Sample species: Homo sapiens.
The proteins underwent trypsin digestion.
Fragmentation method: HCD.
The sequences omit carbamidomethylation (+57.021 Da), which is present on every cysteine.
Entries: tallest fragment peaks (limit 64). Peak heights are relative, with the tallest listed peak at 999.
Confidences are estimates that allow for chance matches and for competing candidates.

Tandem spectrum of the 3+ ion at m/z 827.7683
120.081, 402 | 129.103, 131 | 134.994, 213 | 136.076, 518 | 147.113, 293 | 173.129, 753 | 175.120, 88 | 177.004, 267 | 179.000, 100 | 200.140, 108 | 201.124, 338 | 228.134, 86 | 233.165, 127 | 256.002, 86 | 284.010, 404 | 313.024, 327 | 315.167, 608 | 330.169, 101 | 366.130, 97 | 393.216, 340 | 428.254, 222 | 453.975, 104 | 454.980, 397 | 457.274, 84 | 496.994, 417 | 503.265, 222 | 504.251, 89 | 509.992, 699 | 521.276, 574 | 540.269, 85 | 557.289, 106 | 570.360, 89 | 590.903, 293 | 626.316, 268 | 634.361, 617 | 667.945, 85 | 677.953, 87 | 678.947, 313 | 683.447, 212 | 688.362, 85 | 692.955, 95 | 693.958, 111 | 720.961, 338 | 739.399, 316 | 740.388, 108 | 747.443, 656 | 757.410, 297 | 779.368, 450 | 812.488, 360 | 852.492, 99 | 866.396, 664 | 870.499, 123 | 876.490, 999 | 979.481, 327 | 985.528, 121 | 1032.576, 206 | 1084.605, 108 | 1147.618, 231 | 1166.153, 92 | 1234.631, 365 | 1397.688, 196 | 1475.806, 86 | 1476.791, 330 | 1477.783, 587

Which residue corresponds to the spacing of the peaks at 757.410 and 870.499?
The residue matching the gap of 113.089 is leucine or isoleucine (L/I), residue mass 113.084.

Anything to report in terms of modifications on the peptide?
Yes. On the peptide: oxidation on M20.

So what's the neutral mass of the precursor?
First m/z − 1.00728, then × 3: 2480.283 Da.

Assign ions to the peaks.
y1-H2O 129.103, immonium Y 136.076, y1 147.113, a2 173.129, int. IN-CO 200.140, b2 201.124, int. IN 228.134, b3 315.167, int. LSE 330.169, int. YSD 366.130, y3 393.216, b4 428.254, y4-H2O 503.265, y4-NH3 504.251, y4 521.276, y5-CH4SO 570.360, b6-H2O 626.316, y5 634.361, y6-CH4SO 683.447, b7-H2O 739.399, b7-NH3 740.388, y6 747.443, b7 757.410, y7-CH4SO 812.488, b8-H2O 852.492, b8 870.499, y7 876.490, b9 985.528, y9 1032.576, b10 1084.605, y10 1147.618, y11 1234.631, y12 1397.688

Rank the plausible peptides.
SINLSELIDVYSDGVELLQM(ox)VK - almost certain, 99%

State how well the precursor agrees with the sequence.
Calculated m/z: 827.7646; error: +4.5 ppm.

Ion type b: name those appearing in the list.
b2, b3, b4, b7, b8, b9 and b10.

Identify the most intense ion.
You are looking at y7 at m/z 876.490, which corresponds to the last 7 residues (ELLQMVK), charge 1+.

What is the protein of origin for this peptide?
Protein FAM234B (FAM234B, A2RU67), residues 370 to 391.